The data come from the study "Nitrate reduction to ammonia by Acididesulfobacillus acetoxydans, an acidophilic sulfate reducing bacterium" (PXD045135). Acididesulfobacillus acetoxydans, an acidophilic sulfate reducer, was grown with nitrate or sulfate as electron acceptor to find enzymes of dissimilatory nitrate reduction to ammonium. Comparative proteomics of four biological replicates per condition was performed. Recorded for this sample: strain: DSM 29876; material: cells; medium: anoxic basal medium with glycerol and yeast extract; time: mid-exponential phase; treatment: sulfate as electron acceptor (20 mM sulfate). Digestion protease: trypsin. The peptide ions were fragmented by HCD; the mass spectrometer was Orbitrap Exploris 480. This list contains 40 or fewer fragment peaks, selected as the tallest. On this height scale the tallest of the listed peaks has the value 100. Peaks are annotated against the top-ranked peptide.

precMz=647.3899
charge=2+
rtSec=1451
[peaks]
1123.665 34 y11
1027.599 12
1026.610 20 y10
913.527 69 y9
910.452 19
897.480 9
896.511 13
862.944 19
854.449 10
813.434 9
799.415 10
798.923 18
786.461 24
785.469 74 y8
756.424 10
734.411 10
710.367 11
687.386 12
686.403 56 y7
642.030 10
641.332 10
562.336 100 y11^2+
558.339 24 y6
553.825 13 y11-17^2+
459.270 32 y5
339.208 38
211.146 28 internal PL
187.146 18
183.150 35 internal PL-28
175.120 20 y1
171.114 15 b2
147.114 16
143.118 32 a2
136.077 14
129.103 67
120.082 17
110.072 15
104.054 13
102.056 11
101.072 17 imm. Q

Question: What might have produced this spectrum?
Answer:
  AVPLQVQVGGGIR | 99%

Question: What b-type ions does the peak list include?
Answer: b2.

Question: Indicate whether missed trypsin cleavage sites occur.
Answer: No.

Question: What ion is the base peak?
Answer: For m/z 562.336, the assignment is y11^2+: the last 11 residues (PLQVQVGGGIR), charge 2+.